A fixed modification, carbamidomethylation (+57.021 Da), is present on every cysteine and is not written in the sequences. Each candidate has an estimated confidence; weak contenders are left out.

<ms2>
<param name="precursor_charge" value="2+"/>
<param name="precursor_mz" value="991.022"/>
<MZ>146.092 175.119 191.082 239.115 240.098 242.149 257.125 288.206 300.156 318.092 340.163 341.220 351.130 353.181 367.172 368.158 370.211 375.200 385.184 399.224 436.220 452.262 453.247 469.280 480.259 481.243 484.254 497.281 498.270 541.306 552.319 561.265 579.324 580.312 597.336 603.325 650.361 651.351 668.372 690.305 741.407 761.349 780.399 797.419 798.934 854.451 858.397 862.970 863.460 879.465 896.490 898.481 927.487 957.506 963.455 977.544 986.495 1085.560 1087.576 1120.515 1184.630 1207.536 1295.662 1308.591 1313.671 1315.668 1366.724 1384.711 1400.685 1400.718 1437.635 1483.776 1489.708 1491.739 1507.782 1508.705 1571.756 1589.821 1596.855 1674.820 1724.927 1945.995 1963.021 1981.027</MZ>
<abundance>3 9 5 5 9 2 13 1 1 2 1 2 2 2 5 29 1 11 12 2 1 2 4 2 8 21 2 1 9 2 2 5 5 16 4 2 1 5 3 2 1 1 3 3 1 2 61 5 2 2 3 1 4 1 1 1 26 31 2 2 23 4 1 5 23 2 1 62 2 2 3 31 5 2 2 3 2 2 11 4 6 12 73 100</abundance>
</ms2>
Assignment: QQQLVAEVVKPAEADAER
How sure: 99%
Formula: C84H141N25O30
Calculated monoisotopic mass: 1980.0276 Da
Matched intensity: 78%
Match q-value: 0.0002
Source protein: SPFH domain / Band 7 family protein (SRIMR7_17905, A0ABY3Z2F7)
Residues: 258-275
Organism: Streptomyces rimosus
Peak identities:
- 175.12: y1
- 239.12: b2-H2O
- 240.10: b2-NH3
- 242.15: QL internal
- 257.13: b2
- 300.16: VAE internal
- 341.22: QLV internal
- 367.17: b3-H2O
- 368.16: b3-NH3
- 370.21: QQL internal
- 375.20: y3
- 385.18: b3
- 399.22: VAEV internal
- 469.28: QQLV internal
- 480.26: b4-H2O
- 481.24: b4-NH3
- 498.27: b4
- 561.27: y5
- 579.32: b5-H2O
- 580.31: b5-NH3
- 597.34: b5
- 650.36: b6-H2O
- 651.35: b6-NH3
- 668.37: b6
- 690.31: y6
- 761.35: y7
- 780.40: b7-NH3
- 797.42: b7
- 798.93: y15^2+
- 854.45: y16-NH3^2+
- 858.40: y8
- 862.97: y16^2+
- 879.47: b8-NH3
- 896.49: b8
- 977.54: b9-H2O
- 986.50: y9
- 1085.56: y10
- 1184.63: y11
- 1295.66: y12-H2O
- 1313.67: y12
- 1384.71: y13
- 1483.78: y14
- 1589.82: b15-NH3
- 1596.86: y15
- 1724.93: y16
- 1981.03: precursor

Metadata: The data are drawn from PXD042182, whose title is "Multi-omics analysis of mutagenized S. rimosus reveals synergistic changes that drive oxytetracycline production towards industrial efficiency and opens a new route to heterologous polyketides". Organism: Streptomyces rimosus subsp. rimosus. The sample: material: cells. The digestion used trypsin. The experiment used Q Exactive HF as its mass spectrometer. Peaks come from MaxQuant's processed lists, in which most multiply charged fragments are given as 1+.